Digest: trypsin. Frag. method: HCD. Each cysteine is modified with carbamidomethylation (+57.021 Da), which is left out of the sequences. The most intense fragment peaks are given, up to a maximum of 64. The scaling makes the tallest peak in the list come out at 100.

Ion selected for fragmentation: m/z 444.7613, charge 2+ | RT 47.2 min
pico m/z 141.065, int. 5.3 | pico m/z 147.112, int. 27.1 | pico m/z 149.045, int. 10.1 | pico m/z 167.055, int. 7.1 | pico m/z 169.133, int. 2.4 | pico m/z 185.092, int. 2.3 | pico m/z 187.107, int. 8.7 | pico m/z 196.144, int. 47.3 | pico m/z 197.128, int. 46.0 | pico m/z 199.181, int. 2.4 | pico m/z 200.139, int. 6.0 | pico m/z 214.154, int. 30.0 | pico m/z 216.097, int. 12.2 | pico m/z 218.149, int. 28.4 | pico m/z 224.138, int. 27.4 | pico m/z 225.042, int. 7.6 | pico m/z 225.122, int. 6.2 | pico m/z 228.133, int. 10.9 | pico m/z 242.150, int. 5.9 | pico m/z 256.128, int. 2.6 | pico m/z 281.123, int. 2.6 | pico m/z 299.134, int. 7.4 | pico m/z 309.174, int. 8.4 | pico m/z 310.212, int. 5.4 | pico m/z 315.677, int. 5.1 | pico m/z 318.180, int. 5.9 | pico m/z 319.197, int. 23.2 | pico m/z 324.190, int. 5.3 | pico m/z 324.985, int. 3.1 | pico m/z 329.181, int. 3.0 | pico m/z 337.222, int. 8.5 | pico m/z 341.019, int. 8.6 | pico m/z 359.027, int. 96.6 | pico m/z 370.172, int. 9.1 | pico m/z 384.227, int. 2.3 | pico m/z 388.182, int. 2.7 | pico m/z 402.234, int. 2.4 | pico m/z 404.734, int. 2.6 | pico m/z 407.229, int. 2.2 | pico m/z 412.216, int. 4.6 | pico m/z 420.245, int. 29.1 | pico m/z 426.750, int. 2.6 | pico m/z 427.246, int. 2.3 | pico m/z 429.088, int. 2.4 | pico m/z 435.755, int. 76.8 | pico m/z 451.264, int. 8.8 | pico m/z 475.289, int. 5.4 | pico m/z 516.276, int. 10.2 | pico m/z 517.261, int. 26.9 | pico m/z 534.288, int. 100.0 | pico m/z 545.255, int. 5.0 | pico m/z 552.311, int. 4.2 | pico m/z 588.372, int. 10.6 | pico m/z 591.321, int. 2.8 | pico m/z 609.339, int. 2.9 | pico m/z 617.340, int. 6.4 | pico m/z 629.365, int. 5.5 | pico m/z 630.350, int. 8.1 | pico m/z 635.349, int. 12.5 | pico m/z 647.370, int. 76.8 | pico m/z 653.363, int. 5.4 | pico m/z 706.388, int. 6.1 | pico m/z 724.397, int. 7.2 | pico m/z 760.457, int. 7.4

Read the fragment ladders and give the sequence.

Since the precursor at m/z 444.7613 has charge 2+, its neutral mass is 887.508 Da.

The y series goes from the C-terminus, and its starting value is water plus a proton (19.018):
y1 147.112: +128.094 = K
y2 218.149: +71.037 = A
y3 319.197: +101.048 = T
y4 420.245: +101.048 = T
y5 534.288: +114.043 = N
y6 647.370: +113.082 = L/I
y7 760.457: +113.087 = L/I
Taking the last y ion from MH+ leaves 128.06 = Q

The spectrum is assigned to QLINTTAK, calculated mass 887.508 Da. The ladders do not distinguish L from I.

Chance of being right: 0.99
Fragment ions: 147.112 -> y1, 200.139 -> y2-H2O, 214.154 -> a2, 216.097 -> NT internal, 218.149 -> y2, 224.138 -> b2-H2O, 225.122 -> b2-NH3, 228.133 -> IN internal, 242.150 -> b2, 315.677 -> y6-NH3++, 319.197 -> y3, 324.190 -> y6++, 329.181 -> INT internal, 337.222 -> b3-H2O, 388.182 -> NTTA internal, 402.234 -> y4-H2O, 420.245 -> y4, 435.755 -> parent-H2O++, 451.264 -> b4-H2O, 516.276 -> y5-H2O, 517.261 -> y5-NH3, 534.288 -> y5, 552.311 -> b5-H2O, 629.365 -> y6-H2O, 630.350 -> y6-NH3, 647.370 -> y6, 653.363 -> b6-H2O, 724.397 -> b7-H2O, 760.457 -> y7